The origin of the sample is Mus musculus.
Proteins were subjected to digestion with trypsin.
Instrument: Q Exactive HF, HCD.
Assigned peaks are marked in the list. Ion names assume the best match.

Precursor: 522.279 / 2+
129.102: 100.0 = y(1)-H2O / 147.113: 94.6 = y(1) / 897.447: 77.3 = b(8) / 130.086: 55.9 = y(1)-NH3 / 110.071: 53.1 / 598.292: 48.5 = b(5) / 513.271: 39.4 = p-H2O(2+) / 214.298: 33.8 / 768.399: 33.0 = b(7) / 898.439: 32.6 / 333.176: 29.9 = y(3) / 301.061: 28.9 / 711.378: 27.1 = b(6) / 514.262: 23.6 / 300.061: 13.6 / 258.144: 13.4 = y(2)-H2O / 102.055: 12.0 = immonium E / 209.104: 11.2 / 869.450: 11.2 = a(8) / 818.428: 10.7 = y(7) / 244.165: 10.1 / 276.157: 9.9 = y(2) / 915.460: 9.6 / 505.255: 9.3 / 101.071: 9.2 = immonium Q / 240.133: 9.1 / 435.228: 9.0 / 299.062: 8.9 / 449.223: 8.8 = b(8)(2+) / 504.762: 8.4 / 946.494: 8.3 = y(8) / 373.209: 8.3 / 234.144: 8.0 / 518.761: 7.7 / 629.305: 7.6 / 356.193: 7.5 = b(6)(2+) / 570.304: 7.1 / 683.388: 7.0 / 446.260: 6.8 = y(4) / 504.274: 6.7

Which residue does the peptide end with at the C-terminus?
Lysine (K)

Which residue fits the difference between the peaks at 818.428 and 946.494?
Spacing 128.066 -> glutamine (Q), residue mass 128.059.

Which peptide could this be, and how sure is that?
PQRSEIGEK 99%

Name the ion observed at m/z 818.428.
Assignment for m/z 818.428: y(7), i.e. the last 7 residues (RSEIGEK), charge 1+.

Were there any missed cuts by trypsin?
1 in total, after R3.

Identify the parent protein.
Centrosomal protein of 170 kDa (Cep170, Q6A065), residues 659 to 667.